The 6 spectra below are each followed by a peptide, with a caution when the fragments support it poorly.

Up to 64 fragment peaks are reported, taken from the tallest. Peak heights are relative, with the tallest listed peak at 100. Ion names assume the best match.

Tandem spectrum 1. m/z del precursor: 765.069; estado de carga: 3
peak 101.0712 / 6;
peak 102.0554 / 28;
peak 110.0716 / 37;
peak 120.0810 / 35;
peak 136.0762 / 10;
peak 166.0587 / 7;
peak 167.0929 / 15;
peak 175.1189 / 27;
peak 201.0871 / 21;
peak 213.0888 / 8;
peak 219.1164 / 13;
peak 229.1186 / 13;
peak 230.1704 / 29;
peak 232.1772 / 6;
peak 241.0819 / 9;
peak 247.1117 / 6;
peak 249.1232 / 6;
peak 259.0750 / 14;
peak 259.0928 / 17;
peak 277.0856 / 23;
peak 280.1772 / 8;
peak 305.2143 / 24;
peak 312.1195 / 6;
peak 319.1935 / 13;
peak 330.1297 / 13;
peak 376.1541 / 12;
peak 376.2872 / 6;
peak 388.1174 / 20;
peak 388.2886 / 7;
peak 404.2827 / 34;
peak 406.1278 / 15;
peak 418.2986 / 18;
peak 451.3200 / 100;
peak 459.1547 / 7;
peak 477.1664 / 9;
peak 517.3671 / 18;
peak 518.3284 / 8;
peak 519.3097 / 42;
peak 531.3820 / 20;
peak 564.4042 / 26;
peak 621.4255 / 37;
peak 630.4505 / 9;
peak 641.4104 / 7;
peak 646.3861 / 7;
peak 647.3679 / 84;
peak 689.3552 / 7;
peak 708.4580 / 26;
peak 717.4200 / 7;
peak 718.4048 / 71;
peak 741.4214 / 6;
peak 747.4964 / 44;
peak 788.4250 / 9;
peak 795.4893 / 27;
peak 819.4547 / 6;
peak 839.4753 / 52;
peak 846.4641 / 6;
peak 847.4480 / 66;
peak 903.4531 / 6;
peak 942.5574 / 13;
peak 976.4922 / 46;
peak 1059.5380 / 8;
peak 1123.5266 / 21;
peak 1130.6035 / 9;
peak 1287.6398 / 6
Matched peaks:
- 451.3200: y(1)
- 564.4042: y(2)
- 621.4255: y(3)
- 708.4580: y(4)
- 795.4893: y(5)
- 942.5574: y(6)
- 519.3097: b(2)
- 647.3679: b(3)
- 718.4048: b(4)
- 847.4480: b(5)
- 976.4922: b(6)
- 1123.5266: b(7)
- 1287.6398: b(9)-CH4SO
- 819.4547: a(5)
- 201.0871: int AE
- 219.1164: int M[+15.9949]V-CO
- 229.1186: int VE
- 241.0819: int EE-H2O
- 247.1117: int M[+15.9949]V
- 259.0750: int EM[+15.9949]-H2O
- 259.0928: int EE
- 277.0856: int EM[+15.9949]
- 312.1195: int AEE-H2O
- 330.1297: int AEE
- 376.1541: int EM[+15.9949]V
- 388.1174: int EEM[+15.9949]-H2O
- 406.1278: int EEM[+15.9949]
- 477.1664: int AEEM[+15.9949]
- 101.0712: imm. Q
- 102.0554: imm. E
- 120.0810: imm. F
- 305.2143: tag ion
Putative peptide: [+304.2071]-N[+0.9840]VQAEEM[+15.9949]VEFSSGLK[+304.2071]
Probability: 0.90
Other possibilities: [+304.2071]-NVQ[+0.9840]AEEM[+15.9949]VEFSSGLK[+304.2071] 0.05
These differ only in where the modification sits.
Order taken from the database: N1-V2, V8-E9

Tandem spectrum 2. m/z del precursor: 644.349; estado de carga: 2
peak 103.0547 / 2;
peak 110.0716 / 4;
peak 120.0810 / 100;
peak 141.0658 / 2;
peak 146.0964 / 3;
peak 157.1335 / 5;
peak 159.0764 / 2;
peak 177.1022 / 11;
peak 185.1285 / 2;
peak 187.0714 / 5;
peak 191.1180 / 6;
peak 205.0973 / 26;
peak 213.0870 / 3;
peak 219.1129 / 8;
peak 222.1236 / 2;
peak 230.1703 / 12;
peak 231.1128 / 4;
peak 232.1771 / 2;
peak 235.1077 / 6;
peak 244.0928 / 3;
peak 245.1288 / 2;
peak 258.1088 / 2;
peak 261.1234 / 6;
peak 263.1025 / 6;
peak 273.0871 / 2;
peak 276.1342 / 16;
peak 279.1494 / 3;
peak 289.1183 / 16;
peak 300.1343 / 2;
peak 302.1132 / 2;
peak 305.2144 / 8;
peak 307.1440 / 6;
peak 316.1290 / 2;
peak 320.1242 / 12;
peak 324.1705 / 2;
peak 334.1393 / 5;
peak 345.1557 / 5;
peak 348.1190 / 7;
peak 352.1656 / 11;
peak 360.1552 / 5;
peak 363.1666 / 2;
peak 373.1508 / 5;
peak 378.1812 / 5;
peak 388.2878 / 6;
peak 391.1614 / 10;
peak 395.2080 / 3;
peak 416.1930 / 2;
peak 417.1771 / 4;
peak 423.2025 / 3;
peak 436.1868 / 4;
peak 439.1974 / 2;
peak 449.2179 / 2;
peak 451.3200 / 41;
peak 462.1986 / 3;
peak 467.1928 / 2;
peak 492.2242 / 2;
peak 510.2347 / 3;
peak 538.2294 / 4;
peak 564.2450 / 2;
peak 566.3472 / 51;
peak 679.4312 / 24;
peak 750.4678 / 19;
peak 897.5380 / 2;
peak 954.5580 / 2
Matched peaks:
- 451.3200: y(1)
- 566.3472: y(2)
- 679.4312: y(3)
- 750.4678: y(4)
- 897.5380: y(5)
- 954.5580: y(6)
- 187.0714: b(2)
- 334.1393: b(3)
- 391.1614: b(4)
- 538.2294: b(5)
- 316.1290: b(3)-H2O
- 373.1508: b(4)-H2O
- 159.0764: a(2)
- 363.1666: a(4)
- 510.2347: a(5)
- 157.1335: int AI-CO
- 177.1022: int FG-CO
- 185.1285: int AI
- 191.1180: int FA-CO
- 205.0973: int FG
- 219.1129: int FA
- 235.1077: int DF-CO
- 263.1025: int DF
- 276.1342: int GFA
- 320.1242: int DFG
- 352.1656: int FGF
- 423.2025: int FGFA
- 467.1928: int DFGF
- 120.0810: imm. F
- 305.2144: tag ion
Putative peptide: ADFGFAIDK[+304.2071]
Probability: 0.99
Other possibilities: none
Order taken from the database: A1-D2

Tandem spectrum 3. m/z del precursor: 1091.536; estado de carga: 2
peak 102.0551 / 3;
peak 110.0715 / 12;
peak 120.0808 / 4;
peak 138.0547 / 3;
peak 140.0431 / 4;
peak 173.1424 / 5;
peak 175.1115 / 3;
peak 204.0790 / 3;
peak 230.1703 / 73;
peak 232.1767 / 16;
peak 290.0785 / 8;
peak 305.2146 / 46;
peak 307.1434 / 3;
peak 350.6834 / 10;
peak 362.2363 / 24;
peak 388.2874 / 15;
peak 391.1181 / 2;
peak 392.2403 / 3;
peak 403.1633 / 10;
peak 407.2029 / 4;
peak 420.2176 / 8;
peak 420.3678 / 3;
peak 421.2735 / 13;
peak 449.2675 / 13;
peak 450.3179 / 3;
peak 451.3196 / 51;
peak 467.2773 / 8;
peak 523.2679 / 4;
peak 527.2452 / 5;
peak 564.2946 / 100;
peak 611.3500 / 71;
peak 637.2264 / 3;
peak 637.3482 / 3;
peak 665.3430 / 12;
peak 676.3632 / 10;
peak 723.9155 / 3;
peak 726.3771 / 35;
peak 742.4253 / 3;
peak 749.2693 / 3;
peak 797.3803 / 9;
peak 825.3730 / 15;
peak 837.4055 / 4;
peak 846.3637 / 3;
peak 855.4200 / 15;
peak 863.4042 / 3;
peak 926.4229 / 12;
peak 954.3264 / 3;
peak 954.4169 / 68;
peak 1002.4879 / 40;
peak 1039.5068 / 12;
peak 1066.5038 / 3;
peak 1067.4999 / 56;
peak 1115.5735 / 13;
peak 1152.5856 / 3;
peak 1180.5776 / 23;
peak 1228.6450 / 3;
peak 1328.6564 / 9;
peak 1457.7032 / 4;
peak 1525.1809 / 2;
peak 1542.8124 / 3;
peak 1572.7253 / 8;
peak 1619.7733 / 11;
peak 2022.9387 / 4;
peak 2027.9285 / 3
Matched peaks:
- 451.3196: y(1)
- 611.3500: y(2)
- 726.3771: y(3)
- 855.4200: y(4)
- 1002.4879: y(5)
- 1115.5735: y(6)
- 1228.6450: y(7)
- 362.2363: b(1)
- 449.2675: b(2)
- 564.2946: b(3)
- 665.3430: b(4)
- 825.3730: b(5)
- 954.4169: b(6)
- 1067.4999: b(7)
- 1180.5776: b(8)
- 837.4055: y(4)-H2O
- 421.2735: a(2)
- 637.3482: a(4)
- 797.3803: a(5)
- 926.4229: a(6)
- 1039.5068: a(7)
- 1152.5856: a(8)
- 290.0785: int C[+57.0215]E
- 403.1633: int C[+57.0215]EL
- 102.0551: imm. E
- 120.0808: imm. F
- 305.2146: tag ion
Putative peptide: [+304.2071]-GSN[+0.9840]TC[+57.0215]ELIFEDC[+57.0215]K[+304.2071]
Probability: 0.99
Other possibilities: none
Order taken from the database: none

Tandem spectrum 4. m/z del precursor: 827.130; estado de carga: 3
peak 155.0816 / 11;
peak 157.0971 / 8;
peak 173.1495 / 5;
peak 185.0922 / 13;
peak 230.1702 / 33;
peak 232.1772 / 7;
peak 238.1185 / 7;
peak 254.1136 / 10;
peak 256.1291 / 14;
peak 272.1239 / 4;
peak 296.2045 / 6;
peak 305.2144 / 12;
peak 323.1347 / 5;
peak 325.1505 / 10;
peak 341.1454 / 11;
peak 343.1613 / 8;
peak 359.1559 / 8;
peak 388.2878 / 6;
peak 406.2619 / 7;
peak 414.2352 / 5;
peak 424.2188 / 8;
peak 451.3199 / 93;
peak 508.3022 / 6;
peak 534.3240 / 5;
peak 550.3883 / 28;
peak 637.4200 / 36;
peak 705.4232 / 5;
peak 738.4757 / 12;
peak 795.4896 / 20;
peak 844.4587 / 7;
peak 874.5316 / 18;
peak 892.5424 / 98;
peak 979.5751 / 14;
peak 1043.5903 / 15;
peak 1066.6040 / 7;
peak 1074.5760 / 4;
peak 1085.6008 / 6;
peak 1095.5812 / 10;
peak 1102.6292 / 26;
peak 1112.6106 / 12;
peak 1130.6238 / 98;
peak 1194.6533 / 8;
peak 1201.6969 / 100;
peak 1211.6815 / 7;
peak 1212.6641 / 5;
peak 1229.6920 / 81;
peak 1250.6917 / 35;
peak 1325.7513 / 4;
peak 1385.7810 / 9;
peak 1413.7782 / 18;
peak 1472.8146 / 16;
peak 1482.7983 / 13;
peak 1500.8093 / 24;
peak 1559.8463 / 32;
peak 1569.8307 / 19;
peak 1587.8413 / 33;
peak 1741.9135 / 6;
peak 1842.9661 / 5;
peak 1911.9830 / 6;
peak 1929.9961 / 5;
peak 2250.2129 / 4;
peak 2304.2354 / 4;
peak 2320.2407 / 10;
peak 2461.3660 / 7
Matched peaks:
- 451.3199: y(1)
- 550.3883: y(2)
- 637.4200: y(3)
- 795.4896: y(5)
- 892.5424: y(6)
- 979.5751: y(7)
- 1066.6040: y(8)
- 1250.6917: y(10)
- 406.2619: b(1)
- 534.3240: b(2)
- 1043.5903: b(8)
- 1130.6238: b(9)
- 1229.6920: b(10)
- 1413.7782: b(12)
- 1500.8093: b(13)
- 1587.8413: b(14)
- 1741.9135: b(16)
- 1842.9661: b(17)
- 1929.9961: b(18)
- 874.5316: y(6)-H2O
- 1112.6106: b(9)-H2O
- 1211.6815: b(10)-H2O
- 1212.6641: b(10)-NH3
- 1482.7983: b(13)-H2O
- 1569.8307: b(14)-H2O
- 1911.9830: b(18)-H2O
- 1102.6292: a(9)
- 1201.6969: a(10)
- 1385.7810: a(12)
- 1472.8146: a(13)
- 1559.8463: a(14)
- 155.0816: int GP
- 157.0971: int PS-CO
- 185.0922: int PS
- 238.1185: int PAS-H2O
- 254.1136: int PSS-H2O
- 256.1291: int PAS
- 272.1239: int PSS
- 343.1613: int SPGT
- 359.1559: int PSSS
- 305.2144: tag ion
Putative peptide: [+304.2071]-TQGR[+14.0157]GGPASVPSSSPGTSVK[+304.2071]
Probability: 0.55
Other possibilities: none

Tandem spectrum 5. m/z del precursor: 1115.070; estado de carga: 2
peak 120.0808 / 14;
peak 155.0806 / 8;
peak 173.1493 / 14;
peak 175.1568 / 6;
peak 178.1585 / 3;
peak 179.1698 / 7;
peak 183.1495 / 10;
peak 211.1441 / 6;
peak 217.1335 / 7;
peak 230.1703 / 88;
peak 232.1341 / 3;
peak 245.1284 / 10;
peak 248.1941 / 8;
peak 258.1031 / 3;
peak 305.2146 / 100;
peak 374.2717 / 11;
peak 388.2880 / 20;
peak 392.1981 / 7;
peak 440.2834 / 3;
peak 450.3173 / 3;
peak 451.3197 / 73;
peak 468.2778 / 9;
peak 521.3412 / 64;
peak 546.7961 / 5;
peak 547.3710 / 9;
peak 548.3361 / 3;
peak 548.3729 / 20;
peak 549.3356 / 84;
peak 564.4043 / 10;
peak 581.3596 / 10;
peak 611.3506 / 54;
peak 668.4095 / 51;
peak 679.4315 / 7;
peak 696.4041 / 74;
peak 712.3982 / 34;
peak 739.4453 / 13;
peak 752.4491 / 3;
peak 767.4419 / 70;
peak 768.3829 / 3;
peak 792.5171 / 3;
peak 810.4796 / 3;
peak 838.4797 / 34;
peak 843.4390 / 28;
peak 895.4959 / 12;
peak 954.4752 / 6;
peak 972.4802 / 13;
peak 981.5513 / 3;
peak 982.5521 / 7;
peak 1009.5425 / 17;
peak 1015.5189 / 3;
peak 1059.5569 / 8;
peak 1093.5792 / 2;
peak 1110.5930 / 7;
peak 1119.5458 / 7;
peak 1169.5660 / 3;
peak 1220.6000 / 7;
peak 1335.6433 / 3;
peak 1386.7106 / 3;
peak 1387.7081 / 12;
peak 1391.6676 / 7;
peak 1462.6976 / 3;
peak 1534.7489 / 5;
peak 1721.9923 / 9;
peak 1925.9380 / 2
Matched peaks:
- 451.3197: y(1)
- 611.3506: y(2)
- 712.3982: y(3)
- 843.4390: y(4)
- 972.4802: y(5)
- 1119.5458: y(6)
- 1220.6000: y(7)
- 1391.6676: y(9)
- 1462.6976: y(10)
- 549.3356: b(2)
- 696.4041: b(3)
- 767.4419: b(4)
- 838.4797: b(5)
- 895.4959: b(6)
- 1009.5425: b(7)
- 1110.5930: b(8)
- 1386.7106: b(10)
- 954.4752: y(5)-H2O
- 374.2717: a(1)
- 521.3412: a(2)
- 668.4095: a(3)
- 739.4453: a(4)
- 810.4796: a(5)
- 981.5513: a(7)
- 120.0808: imm. F
- 305.2146: tag ion
Putative peptide: [+304.2071]-PFFAAGNTFEMTC[+57.0215]K[+304.2071]
Probability: 0.99
Other possibilities: none
Order taken from the database: P1-F2

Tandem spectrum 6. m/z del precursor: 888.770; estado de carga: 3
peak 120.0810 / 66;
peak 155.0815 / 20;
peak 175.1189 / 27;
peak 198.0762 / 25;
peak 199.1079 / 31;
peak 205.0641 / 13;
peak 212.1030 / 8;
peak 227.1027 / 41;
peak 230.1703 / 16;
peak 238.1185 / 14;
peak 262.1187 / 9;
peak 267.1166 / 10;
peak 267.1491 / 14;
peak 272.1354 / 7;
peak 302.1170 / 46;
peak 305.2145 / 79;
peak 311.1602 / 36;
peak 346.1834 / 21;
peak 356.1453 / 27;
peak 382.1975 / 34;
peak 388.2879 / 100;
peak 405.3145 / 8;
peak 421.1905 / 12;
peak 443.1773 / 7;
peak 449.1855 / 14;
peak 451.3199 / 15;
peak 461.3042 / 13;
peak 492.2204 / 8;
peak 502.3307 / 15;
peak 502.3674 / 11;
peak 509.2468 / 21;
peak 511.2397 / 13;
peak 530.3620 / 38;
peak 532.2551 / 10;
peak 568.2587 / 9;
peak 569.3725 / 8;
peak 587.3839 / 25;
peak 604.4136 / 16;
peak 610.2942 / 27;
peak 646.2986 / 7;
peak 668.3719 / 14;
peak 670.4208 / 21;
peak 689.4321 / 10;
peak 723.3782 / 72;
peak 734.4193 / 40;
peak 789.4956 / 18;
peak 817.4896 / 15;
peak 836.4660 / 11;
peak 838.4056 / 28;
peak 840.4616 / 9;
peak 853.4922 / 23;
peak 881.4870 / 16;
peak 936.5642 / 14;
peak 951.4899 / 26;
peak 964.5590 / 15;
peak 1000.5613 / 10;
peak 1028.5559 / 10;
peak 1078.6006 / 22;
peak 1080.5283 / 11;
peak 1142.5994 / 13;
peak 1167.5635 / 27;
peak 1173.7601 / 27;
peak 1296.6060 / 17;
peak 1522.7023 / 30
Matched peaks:
- 175.1189: y(1)
- 346.1834: y(3)
- 509.2468: y(4)
- 610.2942: y(5)
- 723.3782: y(6)
- 838.4056: y(7)
- 951.4899: y(8)
- 1080.5283: y(9)
- 1167.5635: y(10)
- 1296.6060: y(11)
- 1522.7023: y(13)
- 530.3620: b(2)
- 587.3839: b(3)
- 734.4193: b(4)
- 881.4870: b(5)
- 1028.5559: b(6)
- 1142.5994: b(7)
- 272.1354: y(2)-NH3
- 492.2204: y(4)-NH3
- 532.2551: y(9)-NH3++
- 569.3725: b(3)-H2O
- 670.4208: b(4)-CH4SO
- 817.4896: b(5)-CH4SO
- 964.5590: b(6)-CH4SO
- 1078.6006: b(7)-CH4SO
- 405.3145: a(1)
- 502.3674: a(2)
- 853.4922: a(5)
- 1000.5613: a(6)
- 302.1170: int PGM[+15.9949]
- 356.1453: int PEE
- 443.1773: int PEES
- 449.1855: int PGM[+15.9949]F
- 120.0810: imm. F
- 305.2145: tag ion
Putative peptide: K[+304.2071]PGM[+15.9949]FFNPEESELDLTYGNR
Probability: 0.98
Other possibilities: none
Order taken from the database: K1-P2, P8-E9, G18-N19

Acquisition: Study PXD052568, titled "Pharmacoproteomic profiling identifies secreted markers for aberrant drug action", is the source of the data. The sample originates from Homo sapiens. Secretome or cell samples prepared by SP3 with trypsin/LysC digestion, TMT or TMTpro labelling, and high-pH reversed-phase fractionation. Nano-LC C18 (50 cm) separation, data-dependent HCD on Q Exactive or Orbitrap Fusion Lumos. The proteins had been digested by trypsin.